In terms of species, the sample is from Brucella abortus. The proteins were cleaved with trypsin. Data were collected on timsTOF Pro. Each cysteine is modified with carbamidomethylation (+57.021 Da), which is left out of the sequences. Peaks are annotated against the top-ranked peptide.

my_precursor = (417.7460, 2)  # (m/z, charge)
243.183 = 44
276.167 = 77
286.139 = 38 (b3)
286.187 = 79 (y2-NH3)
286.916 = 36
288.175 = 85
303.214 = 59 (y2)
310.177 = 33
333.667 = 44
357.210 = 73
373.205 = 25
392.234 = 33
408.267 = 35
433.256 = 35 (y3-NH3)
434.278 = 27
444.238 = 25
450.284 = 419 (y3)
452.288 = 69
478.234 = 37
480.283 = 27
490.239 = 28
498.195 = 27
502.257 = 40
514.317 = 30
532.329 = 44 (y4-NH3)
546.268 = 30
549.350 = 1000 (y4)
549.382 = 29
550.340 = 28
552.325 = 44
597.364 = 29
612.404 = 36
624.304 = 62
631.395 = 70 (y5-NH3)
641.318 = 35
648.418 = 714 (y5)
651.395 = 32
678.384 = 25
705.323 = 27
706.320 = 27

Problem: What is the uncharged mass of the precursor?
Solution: That works out to 833.477 Da: (m/z − 1.00728) × 2.

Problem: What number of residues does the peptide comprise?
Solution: 7 residues.

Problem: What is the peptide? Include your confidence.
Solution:
#1 GEVVFKR (secure, 99%)

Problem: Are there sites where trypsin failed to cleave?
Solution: 1 missed: after K6.

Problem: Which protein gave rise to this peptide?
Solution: Cytochrome c, membrane-bound (BruAb1_0039, Q57FX5), residues 77 to 83.

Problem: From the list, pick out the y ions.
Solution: y2, y3, y4 and y5.